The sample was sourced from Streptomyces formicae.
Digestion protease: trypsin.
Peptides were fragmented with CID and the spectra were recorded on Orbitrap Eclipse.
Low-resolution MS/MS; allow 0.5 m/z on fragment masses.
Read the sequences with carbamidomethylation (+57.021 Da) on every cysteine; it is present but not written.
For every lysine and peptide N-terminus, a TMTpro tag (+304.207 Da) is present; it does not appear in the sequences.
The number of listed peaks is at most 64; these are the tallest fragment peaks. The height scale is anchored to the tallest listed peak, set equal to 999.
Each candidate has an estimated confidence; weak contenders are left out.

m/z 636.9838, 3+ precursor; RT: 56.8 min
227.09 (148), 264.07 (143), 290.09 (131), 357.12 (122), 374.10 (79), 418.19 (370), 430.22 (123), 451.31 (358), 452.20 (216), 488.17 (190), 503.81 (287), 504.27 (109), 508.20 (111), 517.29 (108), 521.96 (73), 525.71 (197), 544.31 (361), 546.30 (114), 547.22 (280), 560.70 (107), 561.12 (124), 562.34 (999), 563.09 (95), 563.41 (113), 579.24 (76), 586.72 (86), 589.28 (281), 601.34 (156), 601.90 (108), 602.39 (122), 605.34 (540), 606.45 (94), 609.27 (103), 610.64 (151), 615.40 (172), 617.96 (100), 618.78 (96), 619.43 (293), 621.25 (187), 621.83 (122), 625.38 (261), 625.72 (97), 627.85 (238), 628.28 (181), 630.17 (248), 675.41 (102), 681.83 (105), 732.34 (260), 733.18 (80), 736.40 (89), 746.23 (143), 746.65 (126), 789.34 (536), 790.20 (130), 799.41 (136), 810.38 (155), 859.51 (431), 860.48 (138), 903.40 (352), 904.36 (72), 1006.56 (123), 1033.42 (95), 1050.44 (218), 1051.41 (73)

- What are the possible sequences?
  1. GSLAPEFNGGQEGADR (99%)

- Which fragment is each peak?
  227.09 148 ?
264.07 143 ?
290.09 131 y2+
357.12 122 ?
374.10 79 ?
418.19 370 y4+
430.22 123 ?
451.31 358 ?
452.20 216 ?
488.17 190 ?
503.81 287 ?
504.27 109 ?
508.20 111 ?
517.29 108 ?
521.96 73 ?
525.71 197 y10++
544.31 361 b3-H2O+
546.30 114 ?
547.22 280 y5+
560.70 107 b8++
561.12 124 ?
562.34 999 b3+
563.09 95 ?
563.41 113 ?
579.24 76 ?
586.72 86 ?
589.28 281 b9++
601.34 156 ?
601.90 108 ?
602.39 122 ?
605.34 540 a4+
606.45 94 ?
609.27 103 ?
610.64 151 ?
615.40 172 b4-H2O+
617.96 100 b10++
618.78 96 ?
619.43 293 ?
621.25 187 ?
621.83 122 ?
625.38 261 ?
625.72 97 ?
627.85 238 ?
628.28 181 ?
630.17 248 ?
675.41 102 y6+
681.83 105 b11++
732.34 260 y7+
733.18 80 y7+ 13C
736.40 89 ?
746.23 143 ?
746.65 126 b12++
789.34 536 y8+
790.20 130 y8+ 13C
799.41 136 ?
810.38 155 b14++
859.51 431 b6+
860.48 138 b6+ 13C
903.40 352 y9+
904.36 72 y9+ 13C
1006.56 123 b7+
1033.42 95 y10-NH3+
1050.44 218 y10+
1051.41 73 y10+ 13C

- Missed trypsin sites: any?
  None present.

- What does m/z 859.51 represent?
  Assignment for m/z 859.51: b6+, i.e. the first 6 residues (GSLAPE), charge 1+.